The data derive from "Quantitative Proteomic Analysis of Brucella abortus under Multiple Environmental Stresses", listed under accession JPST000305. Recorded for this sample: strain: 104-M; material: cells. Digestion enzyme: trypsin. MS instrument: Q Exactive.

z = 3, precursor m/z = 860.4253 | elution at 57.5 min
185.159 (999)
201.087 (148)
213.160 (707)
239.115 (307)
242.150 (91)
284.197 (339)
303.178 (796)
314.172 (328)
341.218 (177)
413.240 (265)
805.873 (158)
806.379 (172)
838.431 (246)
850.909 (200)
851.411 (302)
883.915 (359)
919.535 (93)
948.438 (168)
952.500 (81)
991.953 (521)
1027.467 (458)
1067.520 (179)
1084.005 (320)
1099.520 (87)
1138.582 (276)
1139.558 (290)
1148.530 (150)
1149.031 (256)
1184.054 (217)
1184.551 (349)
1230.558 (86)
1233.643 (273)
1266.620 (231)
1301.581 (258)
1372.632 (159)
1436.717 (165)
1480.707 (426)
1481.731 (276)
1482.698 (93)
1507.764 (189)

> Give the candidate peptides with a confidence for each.
VLAELASEGVTHAAMEASSHGLDQR
Estimated probability: 99%

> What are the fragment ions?
int(AE)	201.087
b2	213.160
int(TH)	239.115
b3	284.197
y2	303.178
int(LAE)	314.172
b4	413.240
y15(2+)	805.873
y15(2+) isotope	806.379
y17(2+)	883.915
y18(2+)	948.438
y19(2+)	991.953
y20(2+)	1027.467
y21(2+)	1084.005
y10	1099.520
y22(2+)	1148.530
y22(2+) isotope	1149.031
y23(2+)	1184.054
y23(2+) isotope	1184.551
y11	1230.558
y12	1301.581
y13	1372.632

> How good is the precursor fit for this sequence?
Calculated m/z: 860.4221; error: +3.7 ppm.